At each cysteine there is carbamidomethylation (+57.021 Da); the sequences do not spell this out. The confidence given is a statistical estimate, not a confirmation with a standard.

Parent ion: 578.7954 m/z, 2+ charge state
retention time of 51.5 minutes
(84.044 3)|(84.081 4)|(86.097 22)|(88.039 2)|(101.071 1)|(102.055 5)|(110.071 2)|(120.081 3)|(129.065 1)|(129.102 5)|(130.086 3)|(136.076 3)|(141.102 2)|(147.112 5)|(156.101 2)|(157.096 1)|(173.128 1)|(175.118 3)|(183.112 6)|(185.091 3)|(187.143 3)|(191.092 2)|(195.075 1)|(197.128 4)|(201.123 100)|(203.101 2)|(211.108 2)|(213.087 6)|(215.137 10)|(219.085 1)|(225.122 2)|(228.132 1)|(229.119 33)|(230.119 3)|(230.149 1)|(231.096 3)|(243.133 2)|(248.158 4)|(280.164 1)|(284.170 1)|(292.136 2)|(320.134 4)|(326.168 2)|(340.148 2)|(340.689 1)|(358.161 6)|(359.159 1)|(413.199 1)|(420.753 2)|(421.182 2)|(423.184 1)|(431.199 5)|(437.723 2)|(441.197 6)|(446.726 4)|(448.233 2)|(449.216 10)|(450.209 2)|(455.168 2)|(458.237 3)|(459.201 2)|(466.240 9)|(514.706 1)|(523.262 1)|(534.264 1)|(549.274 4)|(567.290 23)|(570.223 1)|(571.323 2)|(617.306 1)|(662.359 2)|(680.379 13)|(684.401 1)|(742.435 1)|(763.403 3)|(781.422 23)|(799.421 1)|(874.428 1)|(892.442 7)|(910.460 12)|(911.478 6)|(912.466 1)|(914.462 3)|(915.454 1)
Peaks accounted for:
147.112: y1
284.170: y2
458.237: y4
571.323: y5
684.401: y6
799.421: y7
914.462: y8
243.133: b2
358.161: b3
129.102: y1-H2O
130.086: y1-NH3
781.422: y7-H2O
449.216: y8-NH3^2
225.122: b2-H2O
340.148: b3-H2O
102.055: a1
215.137: a2
84.044: immonium E-H2O
84.081: immonium K-NH3
86.097: immonium L/I
88.039: immonium D
110.071: immonium H
Putative peptide: EIDDLLSSHK, probability 99%
Mods: none
Elemental formula: C49H81N13O19
Monoisotopic mass: 1155.5772 Da
Precursor mass error: -0.8 ppm
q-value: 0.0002
Neutral mass: 1155.576 Da
Stretches of unproven order: E1-I2

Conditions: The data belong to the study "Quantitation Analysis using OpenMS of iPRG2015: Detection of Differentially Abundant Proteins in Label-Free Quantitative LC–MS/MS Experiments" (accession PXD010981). Organism: Saccharomyces cerevisiae. Digested with trypsin. The instrument in this experiment was Q Exactive; ions were fragmented by HCD.